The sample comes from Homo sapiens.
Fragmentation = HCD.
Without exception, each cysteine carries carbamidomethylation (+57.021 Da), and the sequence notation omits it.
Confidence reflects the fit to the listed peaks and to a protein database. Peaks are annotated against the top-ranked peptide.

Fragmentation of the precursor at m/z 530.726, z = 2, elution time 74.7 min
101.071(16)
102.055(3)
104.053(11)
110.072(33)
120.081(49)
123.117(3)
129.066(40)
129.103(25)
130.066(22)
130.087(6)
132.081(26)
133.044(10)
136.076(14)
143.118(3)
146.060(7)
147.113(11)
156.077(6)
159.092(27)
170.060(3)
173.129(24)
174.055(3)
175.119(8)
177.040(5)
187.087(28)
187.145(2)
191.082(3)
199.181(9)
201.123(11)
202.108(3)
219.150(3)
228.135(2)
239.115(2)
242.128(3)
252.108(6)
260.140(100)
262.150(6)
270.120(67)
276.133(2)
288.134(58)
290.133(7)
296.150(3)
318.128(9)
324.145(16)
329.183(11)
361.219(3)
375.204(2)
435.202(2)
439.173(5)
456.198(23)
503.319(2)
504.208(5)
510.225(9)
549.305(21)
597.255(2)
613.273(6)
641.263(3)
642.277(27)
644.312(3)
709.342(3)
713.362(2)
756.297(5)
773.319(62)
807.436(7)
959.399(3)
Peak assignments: y2 (270.120), y3 (456.198), y4 (642.277), y5 (773.319), y6 (959.399), b2 (288.134), y2-H2O (252.108), y3-NH3 (439.173), y5-NH3 (756.297), a2 (260.140), internal WM-CO (290.133), internal WH-CO (296.150), internal WM (318.128), internal WH (324.145), internal WMW (504.208), internal WWH (510.225), internal MWWH (641.263), imm(M) (104.053), imm(H) (110.072), imm(W) (159.092)
Best match: TWMWWHN [almost certain]
Mods: none
Chemical formula: C52H61N13O10S
Explained intensity: 53%
Cleavages seen: 5 of 6
Protein match: Protein arginine N-methyltransferase 5 (PRMT5, O14744)
Protein positions: 185-191
Protein's organism: Homo sapiens
Measured neutral mass: 1059.437 Da